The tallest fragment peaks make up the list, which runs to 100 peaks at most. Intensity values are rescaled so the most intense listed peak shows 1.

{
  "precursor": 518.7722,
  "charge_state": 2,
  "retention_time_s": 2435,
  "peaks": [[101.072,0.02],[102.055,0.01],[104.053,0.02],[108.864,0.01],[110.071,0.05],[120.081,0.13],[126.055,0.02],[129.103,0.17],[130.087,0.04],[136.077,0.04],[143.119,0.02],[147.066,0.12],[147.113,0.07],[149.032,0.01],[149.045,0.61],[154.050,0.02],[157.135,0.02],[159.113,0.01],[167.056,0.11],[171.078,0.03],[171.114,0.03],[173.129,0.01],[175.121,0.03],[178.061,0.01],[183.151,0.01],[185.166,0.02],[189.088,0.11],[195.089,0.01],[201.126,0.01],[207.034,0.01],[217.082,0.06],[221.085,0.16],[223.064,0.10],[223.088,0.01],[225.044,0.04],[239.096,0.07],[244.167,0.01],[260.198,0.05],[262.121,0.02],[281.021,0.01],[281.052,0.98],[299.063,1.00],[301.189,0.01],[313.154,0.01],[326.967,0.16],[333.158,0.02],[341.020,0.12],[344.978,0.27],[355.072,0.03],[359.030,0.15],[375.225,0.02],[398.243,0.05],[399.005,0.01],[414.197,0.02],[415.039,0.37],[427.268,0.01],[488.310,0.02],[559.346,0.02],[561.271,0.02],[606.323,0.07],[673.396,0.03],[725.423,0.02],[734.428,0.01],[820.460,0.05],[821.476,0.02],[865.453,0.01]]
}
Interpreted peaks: y1-H2O 129.103, Imm-F 120.081, a2 189.088, y1 147.113, b2 217.082, y7 820.460, y2 260.198, y1-NH3 130.087, y6 673.396, y5 559.346, y4 488.310, y3 375.225, Imm-E 102.055
Top candidate: SEFNAIDIK (probable, 90%)
Mods: none | Chemical formula: C46H73N11O16 | Theoretical neutral mass: 1035.5237 Da | Mass error: +5.9 ppm | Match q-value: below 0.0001 | Protein match: Leucine aminopeptidase 2 (LAP2, Q10740) | Protein positions: 535-543 | Species: Saccharomyces cerevisiae | Residues whose order the peaks leave open: S1-E2

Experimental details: The biological material was derived from Saccharomyces cerevisiae. The sample: material: mitochondria; genotype: wild type; method: Orbitrap Exploris 480, DDA positive mode. For digestion, trypsin was used. Ions fragmented via HCD.